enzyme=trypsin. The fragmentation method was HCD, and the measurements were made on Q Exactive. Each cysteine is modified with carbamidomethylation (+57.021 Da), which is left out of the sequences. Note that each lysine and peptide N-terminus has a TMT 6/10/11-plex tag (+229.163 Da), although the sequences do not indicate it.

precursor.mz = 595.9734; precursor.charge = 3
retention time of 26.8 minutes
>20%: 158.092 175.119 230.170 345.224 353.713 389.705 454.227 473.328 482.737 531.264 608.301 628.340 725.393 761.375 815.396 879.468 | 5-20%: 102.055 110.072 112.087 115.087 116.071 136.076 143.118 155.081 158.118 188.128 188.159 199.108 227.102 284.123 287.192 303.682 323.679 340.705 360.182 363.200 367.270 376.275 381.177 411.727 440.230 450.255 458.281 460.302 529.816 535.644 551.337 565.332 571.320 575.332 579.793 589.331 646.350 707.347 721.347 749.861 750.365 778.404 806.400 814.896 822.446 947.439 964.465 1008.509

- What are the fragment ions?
  102.055 is E immonium, 112.087 is R-NH3 immonium, 136.076 is Y immonium, 155.081 is internal-GP, 158.092 is y1-NH3, 175.119 is y1, 199.108 is internal-PE-CO, 227.102 is internal-PE, 230.170 is tag ion, 284.123 is internal-EGP, 287.192 is b1, 303.682 is b3(2+), 323.679 is b4-NH3(2+), 345.224 is y3, 363.200 is y7(2+), 381.177 is internal-EGPP, 389.705 is b5(2+), 411.727 is y8(2+), 450.255 is b2, 454.227 is b6(2+), 482.737 is b7(2+), 531.264 is b8(2+), 571.320 is y5, 579.793 is b9(2+), 589.331 is b3-NH3, 608.301 is b10(2+), 628.340 is y6, 646.350 is b4-NH3, 721.347 is b12(2+), 725.393 is y7, 749.861 is b13(2+), 750.365 is y14(2+), 761.375 is b5-NH3, 778.404 is b5, 806.400 is b14(2+), 822.446 is y8, 879.468 is y9, 947.439 is b7-NH3, 964.465 is b7, 1008.509 is y10

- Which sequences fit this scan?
    GYRGDEGPPGPEGLR (confidence 99%)

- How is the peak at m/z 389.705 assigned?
  The ion b5(2+) gives the peak at m/z 389.705; it corresponds to the first 5 residues (GYRGD), charge 2+.